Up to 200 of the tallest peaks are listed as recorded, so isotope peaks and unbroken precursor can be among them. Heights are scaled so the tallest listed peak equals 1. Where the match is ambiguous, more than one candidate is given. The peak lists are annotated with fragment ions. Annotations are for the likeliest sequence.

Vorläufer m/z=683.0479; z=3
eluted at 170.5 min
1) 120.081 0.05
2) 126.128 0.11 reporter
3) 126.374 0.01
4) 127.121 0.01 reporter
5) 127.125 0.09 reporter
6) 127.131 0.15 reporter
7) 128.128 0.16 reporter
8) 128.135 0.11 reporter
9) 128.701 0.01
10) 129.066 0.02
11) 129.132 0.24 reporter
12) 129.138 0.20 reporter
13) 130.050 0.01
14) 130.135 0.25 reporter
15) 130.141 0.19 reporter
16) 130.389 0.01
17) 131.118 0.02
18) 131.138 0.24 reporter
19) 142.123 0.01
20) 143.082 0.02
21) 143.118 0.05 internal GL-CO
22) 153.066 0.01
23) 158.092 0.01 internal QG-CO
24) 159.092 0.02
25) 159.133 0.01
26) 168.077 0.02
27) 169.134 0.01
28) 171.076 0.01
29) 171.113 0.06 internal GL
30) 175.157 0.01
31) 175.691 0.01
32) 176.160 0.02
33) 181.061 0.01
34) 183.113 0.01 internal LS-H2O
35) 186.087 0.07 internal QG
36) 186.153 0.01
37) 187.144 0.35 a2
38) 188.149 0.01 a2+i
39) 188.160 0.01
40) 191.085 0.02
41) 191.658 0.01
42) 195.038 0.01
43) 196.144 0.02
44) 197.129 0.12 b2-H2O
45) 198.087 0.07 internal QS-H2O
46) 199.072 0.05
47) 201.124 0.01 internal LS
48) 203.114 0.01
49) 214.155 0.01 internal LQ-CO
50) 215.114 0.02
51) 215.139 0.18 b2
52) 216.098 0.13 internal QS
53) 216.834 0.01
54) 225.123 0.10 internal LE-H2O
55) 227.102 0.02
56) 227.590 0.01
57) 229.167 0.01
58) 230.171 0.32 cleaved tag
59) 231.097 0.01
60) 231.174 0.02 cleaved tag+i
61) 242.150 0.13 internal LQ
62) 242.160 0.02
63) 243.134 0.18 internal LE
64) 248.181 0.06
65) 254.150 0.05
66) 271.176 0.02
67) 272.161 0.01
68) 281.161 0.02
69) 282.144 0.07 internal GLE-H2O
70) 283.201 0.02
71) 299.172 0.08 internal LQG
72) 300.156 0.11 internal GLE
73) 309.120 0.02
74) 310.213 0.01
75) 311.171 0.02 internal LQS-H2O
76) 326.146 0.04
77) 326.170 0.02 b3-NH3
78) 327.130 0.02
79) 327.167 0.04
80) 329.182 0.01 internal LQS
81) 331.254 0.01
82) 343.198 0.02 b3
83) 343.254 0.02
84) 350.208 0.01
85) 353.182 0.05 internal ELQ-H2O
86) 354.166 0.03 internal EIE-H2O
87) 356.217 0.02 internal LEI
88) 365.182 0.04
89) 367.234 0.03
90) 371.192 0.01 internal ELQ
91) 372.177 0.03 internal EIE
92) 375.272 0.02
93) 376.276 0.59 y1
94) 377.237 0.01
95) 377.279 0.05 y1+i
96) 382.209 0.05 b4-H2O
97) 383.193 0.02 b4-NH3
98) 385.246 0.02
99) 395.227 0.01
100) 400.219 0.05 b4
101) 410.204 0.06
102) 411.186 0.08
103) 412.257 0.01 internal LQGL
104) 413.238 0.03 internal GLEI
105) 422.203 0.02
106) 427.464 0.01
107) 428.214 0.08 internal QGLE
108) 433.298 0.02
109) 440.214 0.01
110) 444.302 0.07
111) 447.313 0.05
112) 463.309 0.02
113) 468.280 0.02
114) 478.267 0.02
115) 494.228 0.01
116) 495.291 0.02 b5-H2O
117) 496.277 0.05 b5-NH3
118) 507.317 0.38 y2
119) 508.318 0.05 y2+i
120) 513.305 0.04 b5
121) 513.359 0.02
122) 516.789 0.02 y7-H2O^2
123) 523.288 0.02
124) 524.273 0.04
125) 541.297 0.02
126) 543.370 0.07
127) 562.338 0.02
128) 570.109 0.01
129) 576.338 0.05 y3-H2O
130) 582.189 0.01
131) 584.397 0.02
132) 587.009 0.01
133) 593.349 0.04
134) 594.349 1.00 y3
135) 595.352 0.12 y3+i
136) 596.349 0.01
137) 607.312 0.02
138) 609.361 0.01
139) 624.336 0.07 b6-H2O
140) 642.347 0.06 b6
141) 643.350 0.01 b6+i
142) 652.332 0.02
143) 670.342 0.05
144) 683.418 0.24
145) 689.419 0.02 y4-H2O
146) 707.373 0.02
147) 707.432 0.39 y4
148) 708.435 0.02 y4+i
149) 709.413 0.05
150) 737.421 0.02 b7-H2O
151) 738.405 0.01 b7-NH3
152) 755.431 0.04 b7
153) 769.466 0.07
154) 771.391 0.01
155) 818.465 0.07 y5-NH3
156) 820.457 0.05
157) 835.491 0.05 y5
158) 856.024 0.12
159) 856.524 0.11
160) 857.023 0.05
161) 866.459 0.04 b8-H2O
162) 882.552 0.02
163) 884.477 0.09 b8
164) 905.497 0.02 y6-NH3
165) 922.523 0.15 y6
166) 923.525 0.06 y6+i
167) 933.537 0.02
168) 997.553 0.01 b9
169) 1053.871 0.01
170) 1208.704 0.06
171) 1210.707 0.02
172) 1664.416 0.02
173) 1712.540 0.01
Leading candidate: TLQGLEIELQSQLSMK[TMT6plex]
ID confidence: 0.65
Lower-ranked matches: TIQGLEIELQSQLSMK[TMT6plex] [0.30]
Neutral mass: 2046.122 Da

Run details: Source organism: Homo sapiens. Sample conditions: material: lung tissue; clinical group: never-smoker lung adenocarcinoma without EGFR or ALK alteration; extract: tryptic peptides, high-pH reversed-phase fraction, global proteome; fraction: 12. Cleavage enzyme: trypsin. Tandem mass spectra were obtained on Q Exactive by means of HCD fragmentation.